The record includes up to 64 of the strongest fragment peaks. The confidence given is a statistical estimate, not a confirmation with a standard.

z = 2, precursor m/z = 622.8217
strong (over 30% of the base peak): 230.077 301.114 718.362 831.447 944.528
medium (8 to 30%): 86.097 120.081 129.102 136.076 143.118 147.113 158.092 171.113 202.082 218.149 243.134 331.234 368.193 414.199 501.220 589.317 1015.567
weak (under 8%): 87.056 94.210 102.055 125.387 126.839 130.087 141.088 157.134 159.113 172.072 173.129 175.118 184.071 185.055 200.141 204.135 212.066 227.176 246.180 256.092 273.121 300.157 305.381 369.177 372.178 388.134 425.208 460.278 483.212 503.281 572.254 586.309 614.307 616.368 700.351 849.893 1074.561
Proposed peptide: [+57.0215]-GDALIEEELAK 0.70 or anything else 0.30
Neutral mass: 1243.629 Da
Peak identities: 301.11 = b3 | 230.08 = b2 | 831.45 = y7 | 718.36 = y6 | 944.53 = y8 | 86.10 = immonium L/I | 202.08 = a2 | 414.20 = b4 | 1015.57 = y9 | 129.10 = y1-H2O | 147.11 = y1 | 218.15 = y2 | 331.23 = y3 | 243.13 = IE internal | 501.22 = IEEE internal | 589.32 = y5 | 388.13 = EEE internal | 460.28 = y4 | 614.31 = precursor-NH3 2+ | 87.06 = a1 | 102.06 = immonium E | 700.35 = y6-H2O | 273.12 = a3 | 300.16 = DAL internal | 212.07 = b2-H2O | 227.18 = LI internal | 200.14 = y2-H2O | 372.18 = IEE internal | 130.09 = y1-NH3

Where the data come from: Organism(s): Verticillium dahliae JR2. Recorded for this sample: strain: JR2; material: mycelium; medium: simulated xylem medium; time: 2 days; extract: GFP pull-down eluate. The enzyme used for digestion was trypsin. Data acquired on Q Exactive HF. Fragment m/z values are singly charged equivalents where a charge could be assigned, and as recorded otherwise.